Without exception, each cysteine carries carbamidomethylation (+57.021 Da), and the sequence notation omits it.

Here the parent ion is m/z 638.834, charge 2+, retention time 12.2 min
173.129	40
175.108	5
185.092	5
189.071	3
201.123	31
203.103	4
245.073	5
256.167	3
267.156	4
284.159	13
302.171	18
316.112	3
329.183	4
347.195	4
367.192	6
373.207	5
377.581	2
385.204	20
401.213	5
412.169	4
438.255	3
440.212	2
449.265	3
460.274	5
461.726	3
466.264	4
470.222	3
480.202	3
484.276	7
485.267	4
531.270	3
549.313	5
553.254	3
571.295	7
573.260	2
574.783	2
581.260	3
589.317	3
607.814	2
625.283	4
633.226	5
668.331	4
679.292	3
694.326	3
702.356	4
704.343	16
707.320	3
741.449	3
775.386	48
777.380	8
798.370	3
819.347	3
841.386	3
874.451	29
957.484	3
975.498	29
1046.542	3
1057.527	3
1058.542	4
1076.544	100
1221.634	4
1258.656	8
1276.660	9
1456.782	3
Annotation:
a2 173.129
internal-TT-CO 175.108
internal-TT-H2O 185.092
b2 201.123
internal-TT 203.103
b3-H2O 284.159
b3 302.171
internal-ADE 316.112
y3-H2O 329.183
y3 347.195
internal-TTVA 373.207
b4-H2O 385.204
y4 460.274
b5-H2O 484.276
y5 589.317
y6 704.343
y7 775.386
y8 874.451
y9-H2O 957.484
y9 975.498
y10-H2O 1058.542
y10 1076.544
precursor 1276.660
Likeliest peptide: TVTTVADEIEAK
Probability: 99%
Modified residues: none
Chemical formula: C54H93N13O22
Bond coverage: 8 of 11
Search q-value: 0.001
Protein: Sensory rhodopsin I transducer (htr1, P0DMI3)
Residues: 203-214
Observed mass: 1275.653 Da
Order not fixed by the main ion series: T1-V2, E10-K12

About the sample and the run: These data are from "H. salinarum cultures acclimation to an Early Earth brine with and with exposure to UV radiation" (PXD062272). Sample from Halobacterium salinarum NRC-1. Cell envelopes isolated by ultracentrifugation and sucrose gradient; proteins isolated by methanol/chloroform/water extraction, then reduced, alkylated, trypsin-digested and C18-desalted; reversed-phase UHPLC on ESI-Q-TOF (maXis II), positive mode, data-dependent MS/MS. Sample conditions: strain: NRC-1; material: cell envelope extract; extract: cell envelope proteins, tryptic digest. Enzyme used for proteolysis: trypsin. MS instrument: maXis.